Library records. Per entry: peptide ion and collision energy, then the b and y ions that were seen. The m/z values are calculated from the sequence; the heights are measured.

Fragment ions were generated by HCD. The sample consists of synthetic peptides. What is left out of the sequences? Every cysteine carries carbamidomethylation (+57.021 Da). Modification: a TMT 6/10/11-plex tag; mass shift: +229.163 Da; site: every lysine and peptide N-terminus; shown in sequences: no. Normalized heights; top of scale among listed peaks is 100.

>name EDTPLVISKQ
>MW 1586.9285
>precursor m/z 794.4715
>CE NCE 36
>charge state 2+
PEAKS
147.08 5 [y1+] / 359.21 21 [b1+] /
402.26 6 [y5++] / 474.24 100 [b2+] /
504.33 17 [y2+] / 575.29 45 [b3+] /
591.37 49 [y3+] / 672.34 3 [b4+] /
704.45 37 [y4+] / 721.44 16 [b9++] /
785.42 45 [b5+] / 803.52 17 [y5+] /
884.49 50 [b6+] / 916.60 7 [y6+] /
997.58 23 [b7+] / 1013.66 36 [y7+] /
1084.61 7 [b8+] / 1114.70 20 [y8+] /
1229.73 7 [y9+]

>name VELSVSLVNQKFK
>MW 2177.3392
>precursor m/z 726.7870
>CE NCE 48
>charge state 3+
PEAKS
329.24 57 [b1+] / 376.28 41 [y1+] /
458.28 100 [b2+] / 504.83 3 [y4++] /
523.34 35 [y2+] / 561.86 3 [y5++] /
571.37 43 [b3+] / 658.40 65 [b4+] /
667.93 2 [y7++] / 711.45 4 [y8++] /
757.47 23 [b5+] / 828.51 2 [b11++] /
844.50 34 [b6+] / 880.60 6 [y3+] /
957.58 6 [b7+] / 1008.66 3 [y4+] /
1056.65 4 [b8+] / 1122.70 4 [y5+]

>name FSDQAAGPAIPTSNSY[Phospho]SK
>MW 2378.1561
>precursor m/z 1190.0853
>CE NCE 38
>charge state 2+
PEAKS
376.28 34 [y1+] / 377.24 24 [b1+] /
463.31 23 [y2+] / 464.27 11 [b2+] /
579.30 100 [b3+] / 706.34 12 [y3+] /
707.36 47 [b4+] / 778.39 60 [b5+] /
793.37 17 [y4+] / 849.43 63 [b6+] /
906.45 52 [b7+] / 994.44 16 [y6+] /
1003.50 8 [b8+] / 1074.54 69 [b9+] /
1095.49 11 [y7+] / 1187.63 48 [b10+] /
1192.54 85 [y8+] / 1305.63 6 [y9+] /
1376.67 6 [y10+] / 1473.72 9 [y11+] /
1530.74 9 [y12+]

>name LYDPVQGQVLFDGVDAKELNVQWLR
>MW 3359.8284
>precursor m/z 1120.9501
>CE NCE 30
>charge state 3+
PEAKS
343.25 20 [b1+] / 506.32 10 [b2+] /
621.34 100 [b3+] / 743.44 60 [y10++] /
817.47 10 [b5+] / 879.00 80 [y13++] /
945.52 10 [b6+] / 1057.58 10 [y8+] /
1370.75 70 [y22++] / 1604.85 20 [b12+]

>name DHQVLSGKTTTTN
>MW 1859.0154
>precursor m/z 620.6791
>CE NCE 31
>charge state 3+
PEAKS
133.06 13 [y1+] / 234.11 19 [y2+] /
241.63 2 [b2++] / 305.66 100 [b3++] /
335.16 6 [y3+] / 345.20 7 [b1+] /
355.20 96 [b4++] / 411.74 25 [b5++] /
455.25 8 [b6++] / 482.26 29 [b2+] /
519.79 3 [y8++] / 610.31 19 [b3+] /
662.39 16 [b8++] / 709.38 19 [b4+] /
712.92 9 [b9++] / 763.44 11 [b10++] /
813.96 5 [b11++] / 822.47 6 [b5+] /
864.49 3 [b12++] / 951.53 12 [y7+] /
1038.56 22 [y8+] / 1151.65 9 [y9+]

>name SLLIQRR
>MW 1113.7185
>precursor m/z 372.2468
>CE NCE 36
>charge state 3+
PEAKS
166.11 2 [y2++] / 175.12 63 [y1+] /
230.14 3 [y3++] / 286.68 4 [y4++] /
317.20 52 [b1+] / 331.22 2 [y2+] /
343.23 7 [y5++] / 399.77 8 [y6++] /
430.29 100 [b2+] / 459.28 7 [y3+] /
543.37 55 [b3+] / 572.36 5 [y4+] /
656.45 7 [b4+] / 685.45 2 [y5+] /
784.51 3 [b5+]

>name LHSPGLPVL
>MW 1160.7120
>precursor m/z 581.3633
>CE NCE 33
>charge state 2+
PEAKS
132.10 1 [y1+] / 231.17 10 [y2+] /
328.22 97 [y3+] / 332.70 1 [b4++] /
343.25 6 [b1+] / 361.21 53 [b5++] /
417.76 100 [b6++] / 441.31 2 [y4+] /
466.28 61 [b7++] / 480.31 15 [b2+] /
515.82 15 [b8++] / 567.35 27 [b3+] /
595.38 4 [y6+] / 721.42 15 [b5+] /
834.50 69 [b6+]